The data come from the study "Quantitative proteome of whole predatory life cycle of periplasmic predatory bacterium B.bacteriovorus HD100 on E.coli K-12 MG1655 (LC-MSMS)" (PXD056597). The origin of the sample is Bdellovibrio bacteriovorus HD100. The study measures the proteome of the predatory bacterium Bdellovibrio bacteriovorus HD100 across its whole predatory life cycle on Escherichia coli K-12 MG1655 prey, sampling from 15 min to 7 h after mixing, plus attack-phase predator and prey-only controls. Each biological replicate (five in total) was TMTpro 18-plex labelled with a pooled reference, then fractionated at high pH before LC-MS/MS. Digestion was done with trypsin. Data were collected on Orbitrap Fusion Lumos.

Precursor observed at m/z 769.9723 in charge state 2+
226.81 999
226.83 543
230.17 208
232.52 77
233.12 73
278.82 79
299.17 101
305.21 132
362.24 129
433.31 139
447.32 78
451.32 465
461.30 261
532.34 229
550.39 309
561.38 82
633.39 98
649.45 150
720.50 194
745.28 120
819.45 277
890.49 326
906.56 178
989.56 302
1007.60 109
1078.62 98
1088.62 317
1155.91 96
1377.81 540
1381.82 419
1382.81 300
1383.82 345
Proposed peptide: [TMTpro]-GVATGEAVVK[TMTpro], 0.99
PTMs: a TMTpro tag on the N-terminus and a TMTpro tag on K10
Precursor error: -1.6 ppm
Organism: Bdellovibrio bacteriovorus
Measured neutral mass: 1537.930 Da
Residues whose order the peaks leave open: G5-E6
Matched peaks: 451.32: y1, 550.39: y2, 649.45: y3, 720.50: y4, 906.56: y6, 1007.60: y7, 362.24: b1, 461.30: b2, 532.34: b3, 633.39: b4, 819.45: b6, 890.49: b7, 989.56: b8, 1088.62: b9, 433.31: a2, 305.21: cleaved tag